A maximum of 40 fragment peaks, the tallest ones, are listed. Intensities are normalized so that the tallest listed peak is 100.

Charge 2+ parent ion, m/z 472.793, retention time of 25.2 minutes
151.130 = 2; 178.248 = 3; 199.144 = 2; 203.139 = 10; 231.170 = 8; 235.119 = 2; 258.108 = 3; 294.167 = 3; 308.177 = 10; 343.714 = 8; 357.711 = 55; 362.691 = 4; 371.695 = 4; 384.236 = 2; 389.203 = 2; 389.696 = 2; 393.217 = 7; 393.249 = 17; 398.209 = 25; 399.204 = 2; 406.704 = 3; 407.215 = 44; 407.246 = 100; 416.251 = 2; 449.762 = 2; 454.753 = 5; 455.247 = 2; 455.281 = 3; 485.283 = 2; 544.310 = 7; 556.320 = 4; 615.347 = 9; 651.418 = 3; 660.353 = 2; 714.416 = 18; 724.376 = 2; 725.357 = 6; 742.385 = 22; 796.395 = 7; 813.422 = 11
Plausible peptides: {"HRHIAVVL": "99%"}
Molecular formula: C43H73N15O9
Theoretical neutral mass: 943.5716 Da
Bonds covered: 5 of 7
From protein: Syntaxin-binding protein 3 (STXBP3, O00186)
Residues whose order the peaks leave open: H1-R2, H3-I4
Fragment matches: int VV at 199.144 | y2 at 231.170 | b2 at 294.167 | b5^2 at 308.177 | b6^2 at 357.711 | b7^2 at 407.246 | b4 at 544.310 | b5 at 615.347 | y6 at 651.418 | b6 at 714.416
Likely interfering peptide: QRVTAGEAL, 2+, precursor 472.76. Ions: y2 at 203.139 | b3 at 384.236 | y4 at 389.203 | b4 at 485.283 | b5 at 556.320 | y7 at 660.353 | b7 at 742.385 | b8 at 813.422

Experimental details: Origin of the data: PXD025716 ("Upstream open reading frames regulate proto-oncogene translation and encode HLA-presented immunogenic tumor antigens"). The sample comes from Homo sapiens. The sample: material: CD34-enriched hematopoietic progenitor cells from mobilized blood; clinical group: benign (no hematological malignancy); extract: HLA class I peptides (W6/32 immunoaffinity); method: nano-LC-MS/MS, Orbitrap Fusion Lumos, CID, positive. No enzymatic digestion preceded the measurement of these peptides. Dissociation method: CID.